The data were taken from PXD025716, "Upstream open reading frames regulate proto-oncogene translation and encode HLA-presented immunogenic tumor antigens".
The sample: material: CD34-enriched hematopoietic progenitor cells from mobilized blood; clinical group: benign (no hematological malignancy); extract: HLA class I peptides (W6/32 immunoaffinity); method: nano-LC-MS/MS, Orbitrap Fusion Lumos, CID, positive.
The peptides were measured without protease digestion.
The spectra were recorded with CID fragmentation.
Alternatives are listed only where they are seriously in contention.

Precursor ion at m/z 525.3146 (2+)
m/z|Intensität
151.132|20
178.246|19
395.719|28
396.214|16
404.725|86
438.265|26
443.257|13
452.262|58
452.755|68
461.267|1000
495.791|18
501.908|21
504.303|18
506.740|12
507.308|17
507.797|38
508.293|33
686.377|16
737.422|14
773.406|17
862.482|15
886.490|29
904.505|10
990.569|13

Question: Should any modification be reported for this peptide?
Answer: No, none.

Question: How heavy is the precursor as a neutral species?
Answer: Using (m/z − 1.00728) × 2, the mass is 1048.615 Da.

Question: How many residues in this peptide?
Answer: It has 8 residues.

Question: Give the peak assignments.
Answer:
y4: 461.267
y6: 737.422
b6^2: 395.719
b7^2: 452.262
y4-H2O: 443.257
y7-H2O^2: 438.265
b5-NH3: 686.377
b6-NH3: 773.406
b7-NH3: 886.490

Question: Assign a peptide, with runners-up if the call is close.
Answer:
* RRYLNSLK - firm, 99%

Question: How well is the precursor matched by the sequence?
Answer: Error in ppm: +0.5 (calculated m/z 525.3144).

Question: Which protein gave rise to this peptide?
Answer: FYVE, RhoGEF and PH domain-containing protein 2 (FGD2, Q7Z6J4), residues 70 to 77.